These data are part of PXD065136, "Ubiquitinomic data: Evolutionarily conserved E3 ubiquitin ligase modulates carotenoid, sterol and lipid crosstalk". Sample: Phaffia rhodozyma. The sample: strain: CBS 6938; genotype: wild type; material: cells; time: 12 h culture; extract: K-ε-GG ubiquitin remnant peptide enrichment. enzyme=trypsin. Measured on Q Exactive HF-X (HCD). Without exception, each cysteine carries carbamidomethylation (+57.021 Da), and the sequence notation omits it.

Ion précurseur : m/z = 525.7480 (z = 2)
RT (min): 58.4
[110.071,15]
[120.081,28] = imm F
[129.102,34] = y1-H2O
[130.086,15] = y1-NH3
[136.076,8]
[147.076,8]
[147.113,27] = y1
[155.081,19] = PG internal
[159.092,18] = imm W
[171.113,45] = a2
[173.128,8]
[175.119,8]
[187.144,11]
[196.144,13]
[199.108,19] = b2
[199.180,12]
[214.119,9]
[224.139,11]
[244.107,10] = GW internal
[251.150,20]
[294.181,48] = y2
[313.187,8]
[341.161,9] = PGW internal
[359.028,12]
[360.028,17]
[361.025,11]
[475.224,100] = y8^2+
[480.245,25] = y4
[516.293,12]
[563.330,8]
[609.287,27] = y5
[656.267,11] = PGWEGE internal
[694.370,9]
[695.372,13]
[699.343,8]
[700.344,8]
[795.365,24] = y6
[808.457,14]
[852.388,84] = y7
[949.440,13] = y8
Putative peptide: TPGWEGEFK
Match probability: 99%
Alternatives: none found
Mods: none; Elemental formula: C49H67N11O15; Theoretical neutral mass: 1049.4818 Da; Mass error: -0.3 ppm; Share of listed intensity explained: 70%; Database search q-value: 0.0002; Species: Phaffia rhodozyma